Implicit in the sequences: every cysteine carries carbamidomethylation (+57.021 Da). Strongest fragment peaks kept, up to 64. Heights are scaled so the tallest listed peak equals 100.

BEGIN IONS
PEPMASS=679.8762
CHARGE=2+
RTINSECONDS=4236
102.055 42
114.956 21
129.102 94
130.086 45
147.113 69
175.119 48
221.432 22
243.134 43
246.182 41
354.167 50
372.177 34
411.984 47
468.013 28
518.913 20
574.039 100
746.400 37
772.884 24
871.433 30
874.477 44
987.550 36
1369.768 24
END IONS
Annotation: y1-H2O+ at 129.102 | y1+ at 147.113 | b3-H2O+ at 354.167 | y1-NH3+ at 130.086 | y7+ at 874.477 | b2+ at 243.134 | Imm-E at 102.055 | y2+ at 246.182 | y6+ at 746.400 | b3+ at 372.177 | b7+ at 871.433
Plausible peptides:
1) [+27.9949]-ITELKEEIEVK - 0.85
2) something unlisted - 0.15
Elemental formula: C60H103N13O22 | Error: +2.8 ppm | Share of listed intensity explained: 59% | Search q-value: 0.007 | Source protein: Prefoldin subunit 4 (PFDN4, Q9NQP4) | Protein's organism: Homo sapiens | Residues whose order the peaks leave open: I1-T2, I8-E9

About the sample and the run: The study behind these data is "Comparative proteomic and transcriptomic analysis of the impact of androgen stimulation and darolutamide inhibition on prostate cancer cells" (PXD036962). Biological source: Homo sapiens. The sample: strain: VCaP; material: prostate cancer cell line. The protein sample was treated with trypsin for digestion. Acquisition details: instrument Q Exactive Plus, fragmentation HCD.